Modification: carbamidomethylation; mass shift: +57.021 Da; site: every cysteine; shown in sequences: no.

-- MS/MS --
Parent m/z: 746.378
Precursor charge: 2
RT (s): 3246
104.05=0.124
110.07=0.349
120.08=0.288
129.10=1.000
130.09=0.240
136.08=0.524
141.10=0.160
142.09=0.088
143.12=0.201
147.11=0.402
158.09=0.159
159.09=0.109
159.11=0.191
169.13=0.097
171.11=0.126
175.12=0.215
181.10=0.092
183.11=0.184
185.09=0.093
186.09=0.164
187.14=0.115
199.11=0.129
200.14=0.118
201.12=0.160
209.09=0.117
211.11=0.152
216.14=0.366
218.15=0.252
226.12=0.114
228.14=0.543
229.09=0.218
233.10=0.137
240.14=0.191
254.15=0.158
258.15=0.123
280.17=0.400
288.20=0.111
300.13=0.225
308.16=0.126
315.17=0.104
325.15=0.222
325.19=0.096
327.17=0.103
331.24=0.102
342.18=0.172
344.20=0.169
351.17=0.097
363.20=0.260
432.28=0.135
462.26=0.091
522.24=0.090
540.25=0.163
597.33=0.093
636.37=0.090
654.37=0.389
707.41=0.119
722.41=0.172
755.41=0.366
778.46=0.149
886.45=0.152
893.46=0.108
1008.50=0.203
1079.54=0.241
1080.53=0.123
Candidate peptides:
- INNAADDAAGFTIAK (near certain)
Modifications: none | Elemental formula: C64H102N18O23 | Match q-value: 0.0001 | Observed mass: 1490.741 Da | Order taken from the database: I1-N2, G10-F11
Fragment ions:
F immonium 120.08
y1-H2O 129.10
y1-NH3 130.09
y1 147.11
a2 200.14
y2-NH3 201.12
b2-NH3 211.11
y2 218.15
b2 228.14
NNA internal 300.13
b3-NH3 325.15
y3 331.24
b3 342.18
y4 432.28
y6 636.37
y7 707.41
y8 778.46
y10 1008.50
y11 1079.54

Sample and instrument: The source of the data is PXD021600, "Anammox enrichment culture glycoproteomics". The study covers Candidatus Kuenenia stuttgartensis and Candidatus Brocadia sapporoensis. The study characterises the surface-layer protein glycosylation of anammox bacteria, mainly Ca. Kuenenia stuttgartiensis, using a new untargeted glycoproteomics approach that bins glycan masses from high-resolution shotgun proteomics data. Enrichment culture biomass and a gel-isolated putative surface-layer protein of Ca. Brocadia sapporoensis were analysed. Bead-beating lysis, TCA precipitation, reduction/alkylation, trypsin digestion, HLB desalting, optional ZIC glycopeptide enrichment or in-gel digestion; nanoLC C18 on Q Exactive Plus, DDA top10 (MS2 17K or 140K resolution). The sample: material: enrichment culture biomass. Protease used: trypsin. Which fragmentation method? HCD.